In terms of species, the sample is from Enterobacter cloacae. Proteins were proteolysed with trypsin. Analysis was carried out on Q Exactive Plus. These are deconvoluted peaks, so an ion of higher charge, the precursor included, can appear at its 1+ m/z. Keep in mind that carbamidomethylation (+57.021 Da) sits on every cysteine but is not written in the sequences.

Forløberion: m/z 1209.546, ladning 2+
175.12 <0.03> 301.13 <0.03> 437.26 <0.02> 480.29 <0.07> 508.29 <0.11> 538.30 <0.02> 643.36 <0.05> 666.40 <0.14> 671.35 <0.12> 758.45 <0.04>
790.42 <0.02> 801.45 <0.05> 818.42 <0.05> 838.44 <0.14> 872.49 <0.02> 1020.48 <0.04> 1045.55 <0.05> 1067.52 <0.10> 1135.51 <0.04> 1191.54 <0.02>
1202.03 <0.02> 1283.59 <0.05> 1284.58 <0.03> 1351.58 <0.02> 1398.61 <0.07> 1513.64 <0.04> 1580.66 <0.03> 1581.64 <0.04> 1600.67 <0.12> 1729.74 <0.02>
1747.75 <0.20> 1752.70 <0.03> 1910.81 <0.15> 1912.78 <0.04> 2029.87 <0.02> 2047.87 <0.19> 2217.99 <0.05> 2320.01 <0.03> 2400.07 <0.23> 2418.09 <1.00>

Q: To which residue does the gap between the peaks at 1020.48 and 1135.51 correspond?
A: The distance between the peaks is 115.03, which fits the residue mass of aspartate (D), 115.03.

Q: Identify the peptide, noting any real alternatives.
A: VTGLHYFSDDTDNDGDKTYVR
Match probability: 99%

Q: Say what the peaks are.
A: 175.12: y1 | 437.26: y3 | 538.30: y4 | 666.40: y5 | 838.44: y7 | 1067.52: y9 | 1283.59: y11 | 1398.61: y12 | 1513.64: y13 | 1600.67: y14 | 1747.75: y15 | 1910.81: y16 | 2047.87: y17 | 2217.99: y19 | 508.29: b5 | 671.35: b6 | 818.42: b7 | 1020.48: b9 | 1135.51: b10 | 1351.58: b12 | 1580.66: b14 | 1752.70: b16 | 1729.74: y15-H2O | 2029.87: y17-H2O | 480.29: a5 | 643.36: a6 | 790.42: a7 | 2418.09: precursor | 301.13: int. HY

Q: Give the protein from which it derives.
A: Porin OmpD (EGK68_17495, A0A3R8Z121), residues 38 to 58; it is shared, with other genes numbering 2.

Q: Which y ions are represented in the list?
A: y1, y3, y4, y5, y7, y9, y11, y12, y13, y14, y15, y16, y17 and y19.